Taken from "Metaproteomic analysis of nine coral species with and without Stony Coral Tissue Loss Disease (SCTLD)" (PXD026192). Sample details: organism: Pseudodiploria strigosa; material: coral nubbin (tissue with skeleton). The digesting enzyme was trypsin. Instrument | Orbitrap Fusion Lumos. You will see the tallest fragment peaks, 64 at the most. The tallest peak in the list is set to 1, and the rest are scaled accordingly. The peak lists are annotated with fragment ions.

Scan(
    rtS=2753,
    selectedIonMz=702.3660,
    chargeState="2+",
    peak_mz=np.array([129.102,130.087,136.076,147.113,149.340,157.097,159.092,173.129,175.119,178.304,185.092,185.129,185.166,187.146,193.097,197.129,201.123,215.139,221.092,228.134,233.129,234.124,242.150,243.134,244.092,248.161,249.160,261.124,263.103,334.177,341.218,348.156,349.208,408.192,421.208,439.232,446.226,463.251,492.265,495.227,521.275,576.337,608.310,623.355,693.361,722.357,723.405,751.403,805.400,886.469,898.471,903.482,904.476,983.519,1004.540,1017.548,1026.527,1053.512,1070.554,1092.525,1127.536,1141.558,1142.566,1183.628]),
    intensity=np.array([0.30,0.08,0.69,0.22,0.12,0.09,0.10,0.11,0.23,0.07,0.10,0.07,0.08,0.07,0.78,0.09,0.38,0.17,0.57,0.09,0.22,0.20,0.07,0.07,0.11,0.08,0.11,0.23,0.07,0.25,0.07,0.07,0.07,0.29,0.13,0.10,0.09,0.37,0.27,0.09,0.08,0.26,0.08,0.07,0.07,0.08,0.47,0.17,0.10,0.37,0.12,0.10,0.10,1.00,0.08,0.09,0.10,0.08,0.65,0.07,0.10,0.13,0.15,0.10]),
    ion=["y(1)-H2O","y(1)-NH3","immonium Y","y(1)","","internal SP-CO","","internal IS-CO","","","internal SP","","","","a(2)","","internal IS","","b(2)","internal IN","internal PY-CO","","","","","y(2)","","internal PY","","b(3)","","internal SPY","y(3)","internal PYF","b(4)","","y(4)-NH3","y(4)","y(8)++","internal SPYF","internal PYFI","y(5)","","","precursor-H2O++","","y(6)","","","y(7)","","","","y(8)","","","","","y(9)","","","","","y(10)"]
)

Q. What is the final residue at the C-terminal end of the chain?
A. Lysine [K].

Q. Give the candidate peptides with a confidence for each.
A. GYISPYFINTTK, confident

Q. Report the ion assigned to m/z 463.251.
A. Ion: y(4). m/z: 463.251. Corresponds to the last 4 residues (NTTK), charge 1+.

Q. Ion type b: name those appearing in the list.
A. b2, b3 and b4.